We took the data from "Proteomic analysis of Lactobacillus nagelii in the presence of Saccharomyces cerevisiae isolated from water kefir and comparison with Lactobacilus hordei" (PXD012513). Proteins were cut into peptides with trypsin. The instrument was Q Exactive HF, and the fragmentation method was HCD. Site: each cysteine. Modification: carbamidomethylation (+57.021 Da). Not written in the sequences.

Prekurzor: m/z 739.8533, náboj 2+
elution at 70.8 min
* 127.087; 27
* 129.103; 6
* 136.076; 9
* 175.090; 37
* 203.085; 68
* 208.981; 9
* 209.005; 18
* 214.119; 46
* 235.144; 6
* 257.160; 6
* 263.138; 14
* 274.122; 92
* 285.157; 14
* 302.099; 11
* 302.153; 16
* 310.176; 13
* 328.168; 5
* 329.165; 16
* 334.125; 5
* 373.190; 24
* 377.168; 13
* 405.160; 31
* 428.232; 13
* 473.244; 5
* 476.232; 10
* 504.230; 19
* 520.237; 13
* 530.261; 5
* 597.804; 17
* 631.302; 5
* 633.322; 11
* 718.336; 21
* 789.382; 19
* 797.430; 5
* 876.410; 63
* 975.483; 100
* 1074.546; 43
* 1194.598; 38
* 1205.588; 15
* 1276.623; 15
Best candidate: AMAMVVSASTGYYK (0.99)
Modifications: none
Matched intensity: 67%
Bond coverage: 10 of 13
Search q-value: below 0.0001
Residues whose order the peaks leave open: A1-M2, S9-T10, Y13-K14
Fragment matches:
y9	975.483
b3	274.122
b2	203.085
y8	876.410
y10	1074.546
a2	175.090
b4	405.160
y6	718.336
b5	504.230
y7	789.382
internal AMV	302.153
y11	1205.588
y12	1276.623
a4	377.168
y2	310.176
a5	476.232
immonium Y	136.076
y1-H2O	129.103
y4	530.261
internal MAM	334.125
y3	473.244